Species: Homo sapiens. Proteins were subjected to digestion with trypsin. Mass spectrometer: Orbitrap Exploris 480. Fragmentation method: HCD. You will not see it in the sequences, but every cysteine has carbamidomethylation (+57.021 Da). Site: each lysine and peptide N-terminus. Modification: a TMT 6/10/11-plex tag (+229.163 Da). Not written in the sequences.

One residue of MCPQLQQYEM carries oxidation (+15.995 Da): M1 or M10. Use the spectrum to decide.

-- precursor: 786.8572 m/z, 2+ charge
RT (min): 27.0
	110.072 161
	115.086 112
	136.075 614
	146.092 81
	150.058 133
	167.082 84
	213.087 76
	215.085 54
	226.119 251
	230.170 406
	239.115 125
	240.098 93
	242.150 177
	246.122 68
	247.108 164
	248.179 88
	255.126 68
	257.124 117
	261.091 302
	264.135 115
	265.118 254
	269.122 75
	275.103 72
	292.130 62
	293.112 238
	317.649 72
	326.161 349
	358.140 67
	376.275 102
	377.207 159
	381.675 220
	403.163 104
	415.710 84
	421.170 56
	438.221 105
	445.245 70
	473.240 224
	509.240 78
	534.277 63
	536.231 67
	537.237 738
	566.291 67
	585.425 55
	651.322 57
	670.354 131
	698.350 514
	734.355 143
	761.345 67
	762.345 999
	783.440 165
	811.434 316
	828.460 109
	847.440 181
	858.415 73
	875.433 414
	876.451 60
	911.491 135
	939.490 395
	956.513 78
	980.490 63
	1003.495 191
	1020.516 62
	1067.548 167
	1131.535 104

M1 carries the modification: M[+15.9949]CPQLQQYEM. Agreement with b2 at 537.237, b4 at 762.345 and b5 at 875.433 is found for M1 but not for M10.

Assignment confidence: very strong
Ions assigned: 762.345 = b4, 537.237 = b2, 136.075 = imm(Y), 698.350 = b4-64, 875.433 = b5, 230.170 = whole tag, 939.490 = b6-64, 811.434 = b5-64, 261.091 = y2-18, 473.240 = b2-64, 1003.495 = b6, 847.440 = a5, 1067.548 = b7-64, 377.207 = b1, 734.355 = a4, 150.058 = y1, 403.163 = internal QYE-18, 1131.535 = b7, 509.240 = a2, 858.415 = b5-17, 421.170 = internal QYE